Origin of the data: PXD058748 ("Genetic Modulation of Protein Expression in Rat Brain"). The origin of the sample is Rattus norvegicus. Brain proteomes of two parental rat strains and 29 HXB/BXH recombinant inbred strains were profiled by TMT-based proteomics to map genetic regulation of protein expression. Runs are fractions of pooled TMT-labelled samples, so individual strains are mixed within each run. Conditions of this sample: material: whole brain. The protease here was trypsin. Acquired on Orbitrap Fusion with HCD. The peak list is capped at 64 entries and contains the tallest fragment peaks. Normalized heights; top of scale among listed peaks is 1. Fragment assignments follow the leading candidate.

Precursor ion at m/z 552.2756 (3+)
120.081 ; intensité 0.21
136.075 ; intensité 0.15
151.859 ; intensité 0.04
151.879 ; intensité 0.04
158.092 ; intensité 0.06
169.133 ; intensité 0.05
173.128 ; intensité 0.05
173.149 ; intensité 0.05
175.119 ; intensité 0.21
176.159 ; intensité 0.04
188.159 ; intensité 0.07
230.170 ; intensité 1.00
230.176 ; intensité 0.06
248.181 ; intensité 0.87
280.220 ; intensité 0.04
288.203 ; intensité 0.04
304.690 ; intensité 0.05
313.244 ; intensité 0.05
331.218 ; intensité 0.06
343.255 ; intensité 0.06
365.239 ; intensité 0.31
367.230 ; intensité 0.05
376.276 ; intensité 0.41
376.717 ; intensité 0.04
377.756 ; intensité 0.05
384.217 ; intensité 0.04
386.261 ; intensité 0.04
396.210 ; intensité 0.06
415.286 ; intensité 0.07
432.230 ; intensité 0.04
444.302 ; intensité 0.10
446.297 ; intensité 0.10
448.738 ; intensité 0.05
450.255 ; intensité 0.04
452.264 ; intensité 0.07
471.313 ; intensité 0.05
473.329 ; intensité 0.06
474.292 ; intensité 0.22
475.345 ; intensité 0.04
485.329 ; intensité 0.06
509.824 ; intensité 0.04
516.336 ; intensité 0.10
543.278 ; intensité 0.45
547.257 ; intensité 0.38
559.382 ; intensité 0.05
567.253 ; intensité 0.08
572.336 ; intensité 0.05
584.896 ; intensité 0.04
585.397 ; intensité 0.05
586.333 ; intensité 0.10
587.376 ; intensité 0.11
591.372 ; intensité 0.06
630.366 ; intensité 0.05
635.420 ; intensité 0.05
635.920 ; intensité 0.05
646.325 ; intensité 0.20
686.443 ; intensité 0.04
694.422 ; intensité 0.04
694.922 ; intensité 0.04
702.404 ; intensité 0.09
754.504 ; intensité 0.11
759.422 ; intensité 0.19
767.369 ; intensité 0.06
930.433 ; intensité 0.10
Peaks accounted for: 175.119 [y(1)], 567.253 [y(4)], 767.369 [y(6)], 432.230 [b(2)], 547.257 [b(3)], 646.325 [b(4)], 158.092 [y(1)-NH3], 136.075 [Y immonium], 230.170 [tag ion]
Peptide call: [+229.1629]-SDDVIETVYNDR [99%]
Chemical formula: C67[13C]4H112N17[15N]O27
Calculated monoisotopic mass: 1653.8049 Da
Error: +0.1 ppm
Share of listed intensity explained: 29%
Measured neutral mass: 1653.805 Da